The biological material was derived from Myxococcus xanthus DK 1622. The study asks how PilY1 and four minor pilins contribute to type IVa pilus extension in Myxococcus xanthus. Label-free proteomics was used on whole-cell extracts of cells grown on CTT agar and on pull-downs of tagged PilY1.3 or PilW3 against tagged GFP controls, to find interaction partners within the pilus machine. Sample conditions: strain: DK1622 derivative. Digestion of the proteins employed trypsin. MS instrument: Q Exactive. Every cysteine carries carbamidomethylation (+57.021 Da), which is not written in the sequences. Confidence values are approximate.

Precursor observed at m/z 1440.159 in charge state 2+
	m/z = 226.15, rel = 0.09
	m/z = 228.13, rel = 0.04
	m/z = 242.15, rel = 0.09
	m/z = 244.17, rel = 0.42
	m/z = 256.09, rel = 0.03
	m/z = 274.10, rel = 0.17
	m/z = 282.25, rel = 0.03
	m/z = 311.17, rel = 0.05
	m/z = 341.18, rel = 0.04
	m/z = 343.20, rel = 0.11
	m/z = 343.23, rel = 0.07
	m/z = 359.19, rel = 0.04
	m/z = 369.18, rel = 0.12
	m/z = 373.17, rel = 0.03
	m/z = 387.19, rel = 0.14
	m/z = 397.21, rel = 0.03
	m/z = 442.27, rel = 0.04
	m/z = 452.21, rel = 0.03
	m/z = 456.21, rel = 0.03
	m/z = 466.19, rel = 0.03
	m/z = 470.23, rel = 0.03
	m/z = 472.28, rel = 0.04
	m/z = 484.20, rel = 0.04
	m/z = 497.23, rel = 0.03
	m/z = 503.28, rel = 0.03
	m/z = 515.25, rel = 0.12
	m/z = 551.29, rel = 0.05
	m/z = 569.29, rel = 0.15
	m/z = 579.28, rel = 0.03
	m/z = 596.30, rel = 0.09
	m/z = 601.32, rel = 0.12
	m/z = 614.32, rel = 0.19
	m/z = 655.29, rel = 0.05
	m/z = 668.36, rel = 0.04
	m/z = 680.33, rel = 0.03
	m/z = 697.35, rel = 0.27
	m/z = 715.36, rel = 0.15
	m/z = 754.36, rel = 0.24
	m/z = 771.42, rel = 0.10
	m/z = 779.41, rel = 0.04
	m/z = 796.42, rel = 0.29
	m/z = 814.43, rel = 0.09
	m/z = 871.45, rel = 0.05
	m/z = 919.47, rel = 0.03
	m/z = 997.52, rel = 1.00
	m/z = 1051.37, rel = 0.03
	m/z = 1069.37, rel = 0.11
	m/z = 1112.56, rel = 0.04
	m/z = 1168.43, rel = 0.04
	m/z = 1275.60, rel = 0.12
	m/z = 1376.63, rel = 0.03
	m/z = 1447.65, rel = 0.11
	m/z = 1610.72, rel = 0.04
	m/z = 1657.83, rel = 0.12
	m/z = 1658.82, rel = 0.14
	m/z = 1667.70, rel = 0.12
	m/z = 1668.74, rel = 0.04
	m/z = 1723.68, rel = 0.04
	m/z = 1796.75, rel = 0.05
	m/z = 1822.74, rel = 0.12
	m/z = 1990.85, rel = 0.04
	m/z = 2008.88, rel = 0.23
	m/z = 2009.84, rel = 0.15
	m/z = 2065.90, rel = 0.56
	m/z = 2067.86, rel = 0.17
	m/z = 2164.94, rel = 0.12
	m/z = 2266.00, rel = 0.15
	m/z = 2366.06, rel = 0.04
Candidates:
1) GDTLQVTVGPDEGYGDYDPEGIEEVPK (prob. 0.99)
Elemental formula: C125H187N29O49 | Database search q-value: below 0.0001 | Observed mass: 2878.303 Da | Order taken from the database: G1-T3, P10-G13, G15-D16, P19-E20, G21-I22, P26-K27
Fragment matches:
y2-H2O	226.15
int QV	228.13
int LQ	242.15
y2	244.17
b3-H2O	256.09
b3	274.10
int TLQ	343.20
y3	343.23
a4	359.19
b4-H2O	369.18
b4	387.19
int PEGI	397.21
int TLQV	442.27
y4	472.28
b5-H2O	497.23
b5	515.25
b6-H2O	596.30
y5	601.32
b6	614.32
int PEGIEE	655.29
b7-H2O	697.35
b7	715.36
y7	771.42
b8-H2O	796.42
b8	814.43
b9	871.45
y9	997.52
y10	1112.56
y11	1275.60
y13	1447.65
y14	1610.72
y18-H2O	1990.85
y18	2008.88
y19	2065.90
y20	2164.94
y21	2266.00